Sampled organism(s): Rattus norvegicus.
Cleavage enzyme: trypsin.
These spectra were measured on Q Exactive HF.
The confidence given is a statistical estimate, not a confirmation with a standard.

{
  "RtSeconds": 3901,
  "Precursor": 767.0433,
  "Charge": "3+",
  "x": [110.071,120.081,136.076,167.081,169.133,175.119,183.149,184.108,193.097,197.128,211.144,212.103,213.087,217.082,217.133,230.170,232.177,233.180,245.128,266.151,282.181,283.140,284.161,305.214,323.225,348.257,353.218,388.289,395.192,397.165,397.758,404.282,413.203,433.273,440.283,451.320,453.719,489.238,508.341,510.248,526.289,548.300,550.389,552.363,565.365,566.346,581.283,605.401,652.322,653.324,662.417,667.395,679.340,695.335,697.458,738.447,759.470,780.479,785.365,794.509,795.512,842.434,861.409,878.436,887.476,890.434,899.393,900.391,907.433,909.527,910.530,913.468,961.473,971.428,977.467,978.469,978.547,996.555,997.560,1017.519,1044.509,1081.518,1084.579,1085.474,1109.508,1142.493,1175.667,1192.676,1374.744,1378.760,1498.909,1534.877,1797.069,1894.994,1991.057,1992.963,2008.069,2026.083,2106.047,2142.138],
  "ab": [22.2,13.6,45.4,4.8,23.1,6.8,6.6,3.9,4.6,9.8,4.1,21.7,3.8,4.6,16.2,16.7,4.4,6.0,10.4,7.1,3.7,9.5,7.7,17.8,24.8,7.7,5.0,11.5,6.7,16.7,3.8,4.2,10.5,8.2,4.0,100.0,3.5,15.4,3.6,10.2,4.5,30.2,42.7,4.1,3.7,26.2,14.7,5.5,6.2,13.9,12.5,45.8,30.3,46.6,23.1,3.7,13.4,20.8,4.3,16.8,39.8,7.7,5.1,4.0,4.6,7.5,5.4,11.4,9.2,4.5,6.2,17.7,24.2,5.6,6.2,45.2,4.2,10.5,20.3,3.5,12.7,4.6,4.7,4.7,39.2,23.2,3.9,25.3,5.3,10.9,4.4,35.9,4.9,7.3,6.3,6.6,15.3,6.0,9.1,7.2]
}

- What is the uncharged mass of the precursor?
  Result 2298.108 Da; calc: (m/z − 1.00728) × 3.

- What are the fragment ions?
  451.32 (y1), 136.08 (Imm-Y), 550.39 (y2), 697.46 (y3), 110.07 (Imm-H), 305.21 (whole tag), 794.51 (y4), 397.17 (b3), 581.28 (b5), 120.08 (Imm-F), 510.25 (b4), 652.32 (b6), 909.53 (y5), 978.55 (y6-H2O), 397.76 (y4++)

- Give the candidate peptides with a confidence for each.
  1) C(cam)VHLAAMDANGYSDPFVK(tmtpro) 99%

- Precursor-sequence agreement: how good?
  Calculation gives m/z 767.0439, hence an error of -0.7 ppm.